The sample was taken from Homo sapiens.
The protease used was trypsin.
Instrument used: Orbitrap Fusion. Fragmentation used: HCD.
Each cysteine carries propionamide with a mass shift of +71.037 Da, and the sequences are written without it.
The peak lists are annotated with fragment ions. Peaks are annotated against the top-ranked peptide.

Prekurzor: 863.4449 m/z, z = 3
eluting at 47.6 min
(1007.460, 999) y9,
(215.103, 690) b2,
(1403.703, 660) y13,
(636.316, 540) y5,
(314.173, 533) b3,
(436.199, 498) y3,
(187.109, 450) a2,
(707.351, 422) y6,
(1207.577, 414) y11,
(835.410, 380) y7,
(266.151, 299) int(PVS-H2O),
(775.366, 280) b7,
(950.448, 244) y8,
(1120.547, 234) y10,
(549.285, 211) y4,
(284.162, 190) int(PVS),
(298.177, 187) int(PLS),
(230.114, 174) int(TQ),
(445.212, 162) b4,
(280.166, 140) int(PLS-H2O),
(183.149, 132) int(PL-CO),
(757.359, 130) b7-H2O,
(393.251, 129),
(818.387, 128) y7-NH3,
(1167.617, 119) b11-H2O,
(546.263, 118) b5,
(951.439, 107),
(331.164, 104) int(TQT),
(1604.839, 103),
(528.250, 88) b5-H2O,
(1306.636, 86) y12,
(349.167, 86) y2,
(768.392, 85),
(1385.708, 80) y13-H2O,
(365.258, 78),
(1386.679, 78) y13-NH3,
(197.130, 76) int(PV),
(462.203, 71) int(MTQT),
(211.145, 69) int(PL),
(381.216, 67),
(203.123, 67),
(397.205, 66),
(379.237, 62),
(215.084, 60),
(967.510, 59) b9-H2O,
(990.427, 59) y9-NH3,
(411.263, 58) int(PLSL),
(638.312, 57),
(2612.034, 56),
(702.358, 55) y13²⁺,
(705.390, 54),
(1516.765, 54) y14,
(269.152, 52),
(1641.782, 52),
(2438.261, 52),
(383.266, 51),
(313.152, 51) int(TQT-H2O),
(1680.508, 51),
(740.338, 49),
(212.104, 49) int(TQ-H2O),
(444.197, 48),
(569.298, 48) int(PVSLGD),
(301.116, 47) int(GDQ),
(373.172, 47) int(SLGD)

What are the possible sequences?
DVVMTQTPLSLPVSLGDQASISCR [very strong, 99%]

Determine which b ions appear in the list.
b2, b3, b4, b5 and b7.

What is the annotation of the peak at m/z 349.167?
The identity of the m/z 349.167 peak is y2: the last 2 residues (CR), charge 1+.

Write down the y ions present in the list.
y2, y3, y4, y5, y6, y7, y8, y9, y10, y11, y12, y13 and y14.